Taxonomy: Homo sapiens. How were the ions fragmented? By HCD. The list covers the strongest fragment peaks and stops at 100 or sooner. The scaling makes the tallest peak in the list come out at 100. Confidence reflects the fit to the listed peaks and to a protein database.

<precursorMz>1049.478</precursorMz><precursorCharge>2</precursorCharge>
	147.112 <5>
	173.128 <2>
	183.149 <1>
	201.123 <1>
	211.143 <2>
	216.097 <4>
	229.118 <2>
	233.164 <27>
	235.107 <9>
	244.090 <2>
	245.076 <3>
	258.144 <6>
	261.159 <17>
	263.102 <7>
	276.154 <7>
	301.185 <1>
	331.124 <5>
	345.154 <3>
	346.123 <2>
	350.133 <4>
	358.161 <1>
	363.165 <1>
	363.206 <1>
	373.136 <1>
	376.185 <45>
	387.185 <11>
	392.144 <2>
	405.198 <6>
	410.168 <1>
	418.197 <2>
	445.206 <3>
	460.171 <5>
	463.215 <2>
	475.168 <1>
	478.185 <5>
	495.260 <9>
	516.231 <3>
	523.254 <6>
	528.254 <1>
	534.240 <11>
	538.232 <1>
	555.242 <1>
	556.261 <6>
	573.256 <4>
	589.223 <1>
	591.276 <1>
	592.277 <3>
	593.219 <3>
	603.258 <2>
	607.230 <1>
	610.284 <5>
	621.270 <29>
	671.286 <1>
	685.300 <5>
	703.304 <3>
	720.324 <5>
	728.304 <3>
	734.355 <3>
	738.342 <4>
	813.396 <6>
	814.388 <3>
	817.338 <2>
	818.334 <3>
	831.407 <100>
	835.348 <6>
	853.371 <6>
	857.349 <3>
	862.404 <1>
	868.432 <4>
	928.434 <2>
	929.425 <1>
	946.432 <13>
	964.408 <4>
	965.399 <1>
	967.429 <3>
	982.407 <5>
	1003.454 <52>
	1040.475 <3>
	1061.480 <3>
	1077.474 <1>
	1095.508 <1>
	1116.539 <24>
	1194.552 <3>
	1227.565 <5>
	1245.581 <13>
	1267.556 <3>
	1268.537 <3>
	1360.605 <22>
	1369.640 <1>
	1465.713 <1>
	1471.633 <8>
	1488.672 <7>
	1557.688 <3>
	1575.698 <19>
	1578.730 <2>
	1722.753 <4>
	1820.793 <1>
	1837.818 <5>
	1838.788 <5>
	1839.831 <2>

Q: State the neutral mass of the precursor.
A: From (m/z − 1.00728) × 2 we get 2096.941 Da.

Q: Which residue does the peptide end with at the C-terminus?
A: Lysine, written K.

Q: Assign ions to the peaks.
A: 147.112 y(1)+, 276.154 y(2)+, 405.198 y(3)+, 534.240 y(4)+, 621.270 y(5)+, 734.355 y(6)+, 831.407 y(7)+, 946.432 y(8)+, 1003.454 y(9)+, 1116.539 y(10)+, 1245.581 y(11)+, 1360.605 y(12)+, 1488.672 y(13)+, 1575.698 y(14)+, 1722.753 y(15)+, 261.159 b(2)+, 376.185 b(3)+, 523.254 b(4)+, 610.284 b(5)+, 738.342 b(6)+, 853.371 b(7)+, 982.407 b(8)+, 1267.556 b(11)+, 258.144 y(2)-H2O+, 387.185 y(3)-H2O+, 516.231 y(4)-H2O+, 603.258 y(5)-H2O+, 813.396 y(7)-H2O+, 814.388 y(7)-NH3+, 1227.565 y(11)-H2O+, 1471.633 y(13)-NH3+, 1557.688 y(14)-H2O+, 967.429 y(17)-NH3++, 592.277 b(5)-H2O+, 964.408 b(8)-H2O+, 233.164 a(2)+, 495.260 a(4)+, 1040.475 p-H2O++, 173.128 int. LS-CO, 183.149 int. PL-CO, 201.123 int. LS, 211.143 int. PL, 216.097 int. SQ, 229.118 int. LD, 235.107 int. FS, 245.076 int. DE, 263.102 int. DF, 331.124 int. SQD, 345.154 int. FSQ-H2O, 346.123 int. SEE, 350.133 int. DFS, 358.161 int. DEL, 363.165 int. FSQ, 373.136 int. QDE, 463.215 int. LDFS, 475.168 int. SEEE, 556.261 int. PLSEE, 685.300 int. PLSEEE

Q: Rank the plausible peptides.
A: FLDFSQDELGDPLSEEEK
Conf.: near certain